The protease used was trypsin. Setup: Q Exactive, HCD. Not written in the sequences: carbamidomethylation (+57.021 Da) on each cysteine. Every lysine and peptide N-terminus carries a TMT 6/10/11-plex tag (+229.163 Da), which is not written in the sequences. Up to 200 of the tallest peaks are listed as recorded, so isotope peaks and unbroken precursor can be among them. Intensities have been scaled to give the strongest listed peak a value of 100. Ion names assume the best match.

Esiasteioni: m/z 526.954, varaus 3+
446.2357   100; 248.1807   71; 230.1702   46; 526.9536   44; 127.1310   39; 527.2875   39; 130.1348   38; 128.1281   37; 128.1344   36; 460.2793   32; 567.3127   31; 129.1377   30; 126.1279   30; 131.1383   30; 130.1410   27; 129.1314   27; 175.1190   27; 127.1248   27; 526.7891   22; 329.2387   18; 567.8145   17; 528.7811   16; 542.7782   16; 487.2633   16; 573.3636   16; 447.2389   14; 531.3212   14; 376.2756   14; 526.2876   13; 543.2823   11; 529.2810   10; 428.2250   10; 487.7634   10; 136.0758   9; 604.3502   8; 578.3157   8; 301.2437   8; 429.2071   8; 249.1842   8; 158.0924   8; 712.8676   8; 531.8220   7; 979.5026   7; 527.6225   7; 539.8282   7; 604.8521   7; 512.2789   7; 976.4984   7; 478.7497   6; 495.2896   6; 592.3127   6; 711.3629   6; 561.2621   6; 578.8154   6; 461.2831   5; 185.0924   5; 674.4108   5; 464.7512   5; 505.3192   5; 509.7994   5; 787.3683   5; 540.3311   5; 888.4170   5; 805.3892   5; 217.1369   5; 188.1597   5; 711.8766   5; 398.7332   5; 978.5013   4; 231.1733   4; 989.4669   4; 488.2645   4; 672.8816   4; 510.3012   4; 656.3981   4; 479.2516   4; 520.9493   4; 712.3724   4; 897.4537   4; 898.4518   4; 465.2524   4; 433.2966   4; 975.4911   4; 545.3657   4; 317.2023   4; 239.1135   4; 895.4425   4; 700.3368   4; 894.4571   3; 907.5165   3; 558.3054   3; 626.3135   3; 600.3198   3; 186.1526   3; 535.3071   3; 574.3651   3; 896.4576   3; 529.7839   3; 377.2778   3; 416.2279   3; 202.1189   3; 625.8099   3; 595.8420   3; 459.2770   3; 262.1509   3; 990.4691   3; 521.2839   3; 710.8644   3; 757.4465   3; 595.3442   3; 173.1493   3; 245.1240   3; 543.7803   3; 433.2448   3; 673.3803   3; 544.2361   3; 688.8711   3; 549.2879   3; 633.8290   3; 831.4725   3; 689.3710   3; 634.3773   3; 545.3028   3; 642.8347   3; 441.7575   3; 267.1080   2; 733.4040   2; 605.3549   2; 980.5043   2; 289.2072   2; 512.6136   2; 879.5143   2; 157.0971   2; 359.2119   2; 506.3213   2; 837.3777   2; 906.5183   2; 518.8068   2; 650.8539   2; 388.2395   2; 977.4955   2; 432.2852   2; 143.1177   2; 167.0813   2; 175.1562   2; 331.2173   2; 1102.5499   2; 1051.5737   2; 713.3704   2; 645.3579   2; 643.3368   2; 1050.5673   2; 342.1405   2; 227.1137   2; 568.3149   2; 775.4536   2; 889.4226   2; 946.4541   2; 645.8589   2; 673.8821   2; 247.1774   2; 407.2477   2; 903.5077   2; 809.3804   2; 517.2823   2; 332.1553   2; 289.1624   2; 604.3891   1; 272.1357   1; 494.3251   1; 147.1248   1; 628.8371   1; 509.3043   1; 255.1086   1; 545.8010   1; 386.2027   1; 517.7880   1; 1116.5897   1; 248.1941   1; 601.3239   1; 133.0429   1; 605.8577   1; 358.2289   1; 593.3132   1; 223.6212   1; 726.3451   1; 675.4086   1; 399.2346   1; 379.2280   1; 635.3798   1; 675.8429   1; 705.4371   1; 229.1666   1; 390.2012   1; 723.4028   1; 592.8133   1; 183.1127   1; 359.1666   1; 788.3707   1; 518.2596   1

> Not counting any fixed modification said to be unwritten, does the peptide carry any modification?
No, there is none to report.

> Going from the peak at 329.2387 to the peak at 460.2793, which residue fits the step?
The distance between the peaks is 131.0406, which fits the residue mass of methionine (M), 131.0405.

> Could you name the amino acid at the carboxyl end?
R, that is, arginine.

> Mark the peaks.
126.1279,reporter ion
127.1248,reporter ion
127.1310,reporter ion
128.1281,reporter ion
128.1344,reporter ion
129.1314,reporter ion
129.1377,reporter ion
130.1348,reporter ion
130.1410,reporter ion
131.1383,reporter ion
157.0971,PS-CO internal
158.0924,y1-NH3
167.0813,PS-H2O internal
175.1190,y1
185.0924,PS internal
223.6212,y4^2
230.1702,whole tag
231.1733,whole tag iso1
245.1240,y2-NH3
262.1509,y2
272.1357,RD internal
301.2437,a1
329.2387,b1
332.1553,y3-NH3
359.1666,SRD internal
428.2250,y4-H2O
429.2071,y4-NH3
432.2852,a2
446.2357,y4
447.2389,y4 iso1
460.2793,b2
461.2831,b2 iso1
509.7994,b7^2
510.3012,b7^2 iso1
520.9493,parent-H2O^3
521.2839,parent-H2O^3 iso1
526.9536,parent^3
527.2875,parent^3 iso1
527.6225,parent^3 iso2
544.2361,y5-NH3
545.3657,a3
558.3054,b8-H2O^2
561.2621,y5
567.3127,b8^2
567.8145,b8^2 iso1
568.3149,b8^2 iso2
573.3636,b3
574.3651,b3 iso1
625.8099,y11^2
626.3135,y11^2 iso1
656.3981,b4-H2O
674.4108,b4
675.4086,b4 iso1
700.3368,y6-NH3
757.4465,b5-H2O
775.4536,b5
787.3683,y7-NH3
788.3707,y7-NH3 iso1
888.4170,y8-NH3
889.4226,y8-NH3 iso1
989.4669,y9-NH3
990.4691,y9-NH3 iso1
1102.5499,y10-NH3
1116.5897,b8-NH3

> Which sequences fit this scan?
1. VMITTSRDPSSR (0.99)

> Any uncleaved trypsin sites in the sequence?
missed=1; after R7.